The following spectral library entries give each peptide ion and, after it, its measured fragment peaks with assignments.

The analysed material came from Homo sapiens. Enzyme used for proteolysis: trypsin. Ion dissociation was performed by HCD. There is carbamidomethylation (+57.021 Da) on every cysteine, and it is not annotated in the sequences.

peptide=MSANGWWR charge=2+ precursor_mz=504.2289
922.46 [18]
921.47 [29]
919.47 [25]
917.46 [37]
899.45 [18]
876.41 [94] <y7>
859.39 [18] <y7-NH3>
834.49 [20]
794.34 [13]
789.38 [68] <y6>
718.34 [33] <y5>
701.31 [13] <y5-NH3>
634.81 [14]
634.32 [15]
604.29 [34] <y4>
361.20 [16] <y2>
272.11 [18] <b3-H2O>
219.08 [24] <b2>
217.14 [27]
201.12 [30]
201.07 [16] <b2-H2O>
191.08 [30] <a2>
187.11 [36]
185.13 [19]
175.12 [23] <y1>
173.13 [100]
169.13 [13]
159.09 [30] <immonium W>
157.13 [16]
146.06 [36]
142.11 [22]
141.10 [16]
137.12 [32]
136.08 [42]
133.13 [27]
133.04 [26]
129.10 [45]
120.08 [75]
110.07 [60]
104.05 [85] <immonium M>
ID confidence: 0.99

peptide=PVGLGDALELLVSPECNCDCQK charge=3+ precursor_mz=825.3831
1396.52 [17] <y11>
1297.46 [64] <y10>
1210.43 [97] <y9>
1193.40 [8] <y9-NH3>
1113.37 [17] <y8>
1078.61 [27] <b11>
1051.56 [41]
1050.61 [7]
984.33 [38] <y7>
965.53 [74] <b10>
947.52 [12] <b10-H2O>
937.53 [7] <a10>
852.45 [100] <b9>
834.44 [12] <b9-H2O>
776.24 [11]
769.40 [7]
723.40 [25] <b8>
712.38 [7]
710.26 [14] <y5>
656.32 [7]
610.32 [20] <b7>
605.72 [12] <y9++>
592.30 [10] <b7-H2O>
550.23 [14] <y4>
539.28 [19] <b6>
486.16 [32]
435.20 [18] <y3>
387.13 [8] <internal-PEC>
373.08 [18]
367.23 [9] <b4>
288.12 [13]
254.15 [10] <b3>
244.04 [12]
227.10 [15] <internal-PE>
213.16 [8] <internal-LV>
199.18 [9]
199.11 [17] <internal-PE-CO>
197.13 [13] <b2>
187.11 [11] <internal-VS>
185.09 [11] <internal-SP>
ID confidence: 0.99